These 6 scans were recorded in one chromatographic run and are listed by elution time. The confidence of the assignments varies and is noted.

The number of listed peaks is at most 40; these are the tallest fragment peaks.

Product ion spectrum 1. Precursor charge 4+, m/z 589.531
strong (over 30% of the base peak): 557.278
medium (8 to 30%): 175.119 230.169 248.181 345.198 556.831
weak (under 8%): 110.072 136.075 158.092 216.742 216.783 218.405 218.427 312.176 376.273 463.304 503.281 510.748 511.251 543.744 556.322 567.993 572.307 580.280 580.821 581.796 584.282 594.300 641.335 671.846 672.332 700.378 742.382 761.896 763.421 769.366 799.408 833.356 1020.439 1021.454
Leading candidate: (+229.16)-LC(+57.02)SM(+15.99)EM(+15.99)GQEHQYHSK(+229.16), high, 90%
Chemical formula: C92[13C]8H157N25[15N]2O32S3
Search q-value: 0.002
Observed mass: 2354.095 Da
Marked peaks: 230.169 whole tag | 110.072 imm(H) | 376.273 y1 | 572.307 b3-H2O | 136.075 imm(Y) | 463.304 y2 | 503.281 b2 | 763.421 y4

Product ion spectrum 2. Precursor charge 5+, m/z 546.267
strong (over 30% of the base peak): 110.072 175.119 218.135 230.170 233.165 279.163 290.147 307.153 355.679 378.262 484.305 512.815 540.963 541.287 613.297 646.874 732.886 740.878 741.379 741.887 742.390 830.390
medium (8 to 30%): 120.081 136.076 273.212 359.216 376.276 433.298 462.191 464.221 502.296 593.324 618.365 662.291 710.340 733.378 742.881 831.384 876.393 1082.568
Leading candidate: (+229.16)-APK(+229.16)PDGPGGGPGGSHM(+15.99)GGNYGDDR, high, 90%
Chemical formula: C108[13C]8H177N33[15N]2O39S
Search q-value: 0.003
Observed mass: 2726.299 Da
Marked peaks: 175.119 y1 | 512.815 b6++ | 378.262 b3++ | 290.147 y2 | 484.305 b5++ | 646.874 b10++ | 110.072 imm(H) | 230.170 whole tag | 136.076 imm(Y) | 618.365 b9++ | 462.191 y4 | 273.212 a1

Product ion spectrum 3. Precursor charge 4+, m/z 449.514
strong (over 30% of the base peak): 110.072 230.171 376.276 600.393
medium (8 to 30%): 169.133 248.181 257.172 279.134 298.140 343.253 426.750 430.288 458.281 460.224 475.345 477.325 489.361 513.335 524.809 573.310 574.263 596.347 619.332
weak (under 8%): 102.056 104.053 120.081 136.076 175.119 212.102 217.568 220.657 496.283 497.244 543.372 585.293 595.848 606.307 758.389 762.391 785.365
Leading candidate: (+229.16)-ISLGM(+15.99)PVGPNAHK(+229.16), very high, 99%
Chemical formula: C74[13C]8H137N19[15N]2O21S
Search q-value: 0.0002
Observed mass: 1794.027 Da
Marked peaks: 376.276 y1 | 110.072 imm(H) | 600.393 b4 | 230.171 whole tag | 426.750 y6++ | 513.335 y2 | 257.172 y2++ | 524.809 y8++ | 343.253 b1 | 430.288 b2 | 212.102 internal PN | 543.372 b3 | 104.053 imm(M)

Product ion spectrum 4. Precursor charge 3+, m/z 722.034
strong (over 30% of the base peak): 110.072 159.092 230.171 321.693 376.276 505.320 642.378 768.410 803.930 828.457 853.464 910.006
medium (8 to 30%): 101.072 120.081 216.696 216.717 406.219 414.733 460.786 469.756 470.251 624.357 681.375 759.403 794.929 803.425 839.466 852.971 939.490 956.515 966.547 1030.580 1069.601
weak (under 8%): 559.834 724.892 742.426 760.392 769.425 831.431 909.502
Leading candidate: (+229.16)-TMPSNAC(+57.02)FANVNSIGVPR, low, 60% / anything else, low, 40%
Observed mass: 2163.080 Da
Marked peaks: 230.171 whole tag | 120.081 imm(F) | 803.425 a6 | 469.756 y9-NH3++ | 742.426 y7 | 760.392 b5 | 831.431 b6

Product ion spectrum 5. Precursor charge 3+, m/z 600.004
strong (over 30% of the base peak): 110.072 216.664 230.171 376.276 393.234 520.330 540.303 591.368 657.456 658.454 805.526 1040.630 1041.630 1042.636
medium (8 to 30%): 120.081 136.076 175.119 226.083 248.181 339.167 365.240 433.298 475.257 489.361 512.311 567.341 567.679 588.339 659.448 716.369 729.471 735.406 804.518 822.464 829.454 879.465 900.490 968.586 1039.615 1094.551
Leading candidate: (+229.16)-NMLFSGTNIASGK(+229.16), very high, 99%
Chemical formula: C73[13C]8H134N18[15N]2O23S
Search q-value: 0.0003
Observed mass: 1796.990 Da
Marked peaks: 230.171 whole tag | 376.276 y1 | 591.368 y4 | 520.330 y3 | 588.339 b3 | 433.298 y2 | 120.081 imm(F) | 735.406 b4 | 1094.551 b8 | 475.257 b2 | 879.465 b6

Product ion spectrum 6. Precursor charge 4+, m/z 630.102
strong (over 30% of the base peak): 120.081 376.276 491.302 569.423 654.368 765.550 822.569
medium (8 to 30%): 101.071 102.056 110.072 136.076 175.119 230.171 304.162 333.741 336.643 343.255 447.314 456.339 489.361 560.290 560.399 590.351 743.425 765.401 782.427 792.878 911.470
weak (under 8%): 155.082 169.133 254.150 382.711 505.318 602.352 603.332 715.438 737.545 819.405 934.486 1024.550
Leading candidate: (+229.16)-LILPVGPAGGNQM(+15.99)LEQYDK(+229.16), very high, 99%
Chemical formula: C107[13C]8H187N25[15N]2O33S
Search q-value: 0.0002
Observed mass: 2516.379 Da
Marked peaks: 569.423 b3 | 376.276 y1 | 491.302 y2 | 654.368 y3 | 822.569 b6 | 765.550 b5 | 456.339 b2 | 136.076 imm(Y) | 230.171 whole tag | 782.427 y4 | 343.255 b1 | 101.071 imm(Q) | 911.470 y5 | 765.401 y4-NH3 | 102.056 imm(E) | 155.082 internal GP | 1024.550 y6 | 254.150 internal PVG | 382.711 y4-H2O++ | 737.545 a5

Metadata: Sample from Rattus norvegicus. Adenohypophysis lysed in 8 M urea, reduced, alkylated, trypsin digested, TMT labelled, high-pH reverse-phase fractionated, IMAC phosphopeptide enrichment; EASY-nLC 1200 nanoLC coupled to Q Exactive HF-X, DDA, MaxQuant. Sample details: material: adenohypophysis; multiplexed conditions: negative control and GnRH (gonadorelin) treated. enzyme=trypsin. Ions fragmented via HCD.